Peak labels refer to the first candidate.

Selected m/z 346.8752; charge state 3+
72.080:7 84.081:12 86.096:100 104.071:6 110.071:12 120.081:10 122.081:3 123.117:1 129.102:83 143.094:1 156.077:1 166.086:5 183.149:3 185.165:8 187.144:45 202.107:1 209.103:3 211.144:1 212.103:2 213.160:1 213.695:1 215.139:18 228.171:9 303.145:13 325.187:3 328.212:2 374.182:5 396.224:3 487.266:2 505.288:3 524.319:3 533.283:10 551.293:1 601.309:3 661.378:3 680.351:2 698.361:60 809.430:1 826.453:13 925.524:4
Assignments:
imm(V): 72.080
imm(K-17): 84.081
imm(L/I): 86.096
imm(H): 110.071
imm(F): 120.081
y1: 166.086
a2: 185.165
int. AH: 209.103
b4-17(2+): 211.144
int. PN: 212.103
b2: 213.160
int. VK: 228.171
y2: 303.145
int. PNI: 325.187
y3: 374.182
int. PNIA: 396.224
y4: 487.266
int. PNIAH: 533.283
y5: 601.309
y6: 698.361
y7-17: 809.430
y7: 826.453
y8: 925.524
Putative peptide: IVKPNIAHF (confidence 99%)
Chemical formula: C50H79N13O11; Theoretical neutral mass: 1037.6022 Da; Precursor mass error: +1.5 ppm; Intensity explained: 62%; Measured neutral mass: 1037.604 Da; Stretches of unproven order: none

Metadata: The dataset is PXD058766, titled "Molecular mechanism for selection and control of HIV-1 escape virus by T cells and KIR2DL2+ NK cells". The study covers Homo sapiens and Human immunodeficiency virus 1. Sample details: strain: CD4.221-C*12:02; material: B lymphoblastoid cells; treatment: HIV-1 NL4-3 PolV472A infection; genotype: virus Pol V472A mutant; time: 3 days post infection; extract: HLA class I peptides (W6/32 immunoprecipitation); fraction: even fraction pool. Prep note: protease digestion skipped. Source instrument: Q Exactive HF.